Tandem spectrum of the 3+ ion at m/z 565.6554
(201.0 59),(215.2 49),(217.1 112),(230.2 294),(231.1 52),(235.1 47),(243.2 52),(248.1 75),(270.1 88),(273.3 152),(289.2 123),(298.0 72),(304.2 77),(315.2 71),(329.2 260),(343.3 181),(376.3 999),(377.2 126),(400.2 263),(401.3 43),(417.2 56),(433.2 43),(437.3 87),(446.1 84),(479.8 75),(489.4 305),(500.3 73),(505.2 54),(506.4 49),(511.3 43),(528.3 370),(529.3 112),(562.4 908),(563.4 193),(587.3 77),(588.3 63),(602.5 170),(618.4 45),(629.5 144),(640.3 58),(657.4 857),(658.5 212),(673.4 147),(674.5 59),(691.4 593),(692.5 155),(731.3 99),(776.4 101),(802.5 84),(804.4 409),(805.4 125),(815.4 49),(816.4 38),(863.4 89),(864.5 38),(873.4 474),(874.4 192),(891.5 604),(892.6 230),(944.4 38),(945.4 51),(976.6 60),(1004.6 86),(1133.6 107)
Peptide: (+229.16)-LGQEFSIEWK(+229.16)
Conf.: high, 99%
Modified residues: a TMT 6/10/11-plex tag on the N-terminus and a TMT 6/10/11-plex tag on K10; Chemical formula: C74[13C]8H125N15[15N]2O21; Calculated mass: 1693.9445 Da; Precursor error: -0.1 ppm; Source protein: Sucrase-isomaltase, intestinal (Mgam2-ps, A0A571BDS5); Residues whose order the peaks leave open: F5-I7
Peaks accounted for: a1+ = 315.2 | b4++ = 329.2 | b1+ = 343.3 | y1+ = 376.3 | y1+ isotope = 377.2 | b2+ = 400.2 | b2+ isotope = 401.3 | b6-H2O++ or y5-H2O++ = 437.3 | b6++ or y5++ = 446.1 | a3+ = 500.3 | b3+ = 528.3 | b3+ isotope = 529.3 | y2+ = 562.4 | y2+ isotope = 563.4 | b4-NH3+ = 640.3 | b4+ = 657.4 | b4+ isotope = 658.5 | y3-H2O+ = 673.4 | y3-H2O+ isotope = 674.5 | y3+ = 691.4 | y3+ isotope = 692.5 | y4+ or b5+ = 804.4 | b6-H2O+ or y5-H2O+ = 873.4 | y5+ or b6+ = 891.5 | b7+ = 1004.6 | b8+ = 1133.6

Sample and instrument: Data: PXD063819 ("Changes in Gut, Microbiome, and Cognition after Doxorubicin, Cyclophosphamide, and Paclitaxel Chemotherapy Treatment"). The sample was prepared from Mus musculus. Proteins were subjected to digestion with trypsin. The instrument was Orbitrap Eclipse. Fragments were measured at unit resolution, so match them within 0.5 m/z.